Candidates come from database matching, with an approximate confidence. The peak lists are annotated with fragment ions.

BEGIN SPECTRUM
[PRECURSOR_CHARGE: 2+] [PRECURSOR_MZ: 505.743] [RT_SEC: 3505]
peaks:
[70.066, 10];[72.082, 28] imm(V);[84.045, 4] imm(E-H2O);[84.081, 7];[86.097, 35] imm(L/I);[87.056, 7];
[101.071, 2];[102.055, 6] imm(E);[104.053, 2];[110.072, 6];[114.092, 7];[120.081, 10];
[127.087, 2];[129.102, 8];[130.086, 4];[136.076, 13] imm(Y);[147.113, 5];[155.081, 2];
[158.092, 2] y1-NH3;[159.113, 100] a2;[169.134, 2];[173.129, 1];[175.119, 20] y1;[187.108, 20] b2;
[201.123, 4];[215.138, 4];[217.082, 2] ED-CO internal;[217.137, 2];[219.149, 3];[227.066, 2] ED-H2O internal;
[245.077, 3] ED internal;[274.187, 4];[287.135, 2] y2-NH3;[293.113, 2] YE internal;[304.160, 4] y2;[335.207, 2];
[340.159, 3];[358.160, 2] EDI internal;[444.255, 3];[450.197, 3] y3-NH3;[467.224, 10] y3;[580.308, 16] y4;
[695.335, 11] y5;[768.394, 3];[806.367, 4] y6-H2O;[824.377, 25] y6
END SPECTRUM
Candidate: SVEDIYER (confidence 99%)
Mods: none
Elemental formula: C43H67N11O17
Calculated monoisotopic mass: 1009.4716 Da
Matched intensity: 76%
Protein: Methylenetetrahydrofolate reductase (LOC100782073, I1JZE2)
Protein's organism: Glycine max
Precursor neutral mass: 1009.471 Da
Residues the ladder does not order: S1-V2

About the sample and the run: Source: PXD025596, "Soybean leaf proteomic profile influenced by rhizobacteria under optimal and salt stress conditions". Species: Glycine max. Sample details: material: leaf; setting: growth chamber, vermiculite; time: 28 days after planting. The proteins were cleaved with trypsin. Instrument = Q Exactive HF.